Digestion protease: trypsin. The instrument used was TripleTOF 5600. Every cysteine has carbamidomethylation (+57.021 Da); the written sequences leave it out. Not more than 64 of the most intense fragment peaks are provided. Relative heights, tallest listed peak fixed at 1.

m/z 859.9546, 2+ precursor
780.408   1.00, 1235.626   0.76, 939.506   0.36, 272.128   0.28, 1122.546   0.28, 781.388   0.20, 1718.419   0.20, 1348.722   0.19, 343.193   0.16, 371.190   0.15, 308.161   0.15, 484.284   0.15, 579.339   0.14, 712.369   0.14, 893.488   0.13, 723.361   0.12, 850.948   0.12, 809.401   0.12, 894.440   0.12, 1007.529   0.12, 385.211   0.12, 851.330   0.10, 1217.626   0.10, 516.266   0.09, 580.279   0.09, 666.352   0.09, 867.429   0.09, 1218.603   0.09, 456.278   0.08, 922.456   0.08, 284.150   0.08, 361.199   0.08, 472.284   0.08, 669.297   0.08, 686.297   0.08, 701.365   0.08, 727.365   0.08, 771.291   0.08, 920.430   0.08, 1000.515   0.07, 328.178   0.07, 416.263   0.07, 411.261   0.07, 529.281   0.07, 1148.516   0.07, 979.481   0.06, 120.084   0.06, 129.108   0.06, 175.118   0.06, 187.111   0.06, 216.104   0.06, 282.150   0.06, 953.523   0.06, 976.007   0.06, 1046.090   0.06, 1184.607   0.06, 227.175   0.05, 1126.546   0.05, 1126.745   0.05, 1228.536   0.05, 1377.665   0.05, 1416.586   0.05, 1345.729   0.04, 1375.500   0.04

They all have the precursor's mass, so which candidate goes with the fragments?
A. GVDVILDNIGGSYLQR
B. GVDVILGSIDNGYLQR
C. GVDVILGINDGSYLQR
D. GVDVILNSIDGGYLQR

Choice A, GVDVILDNIGGSYLQR.

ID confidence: 99%
Fragment ions: y7 at 780.41, y11 at 1235.63, b9 at 939.51, b3 at 272.13, y10 at 1122.55, y12 at 1348.72, b4 at 371.19, b5 at 484.28, b6-18 at 579.34, y8 at 893.49, p-18^2 at 850.95, b8-17 at 809.40, y9 at 1007.53, y11-18 at 1217.63, y5 at 666.35, y11-17 at 1218.60, y3 at 416.26, y1 at 175.12, IL internal at 227.18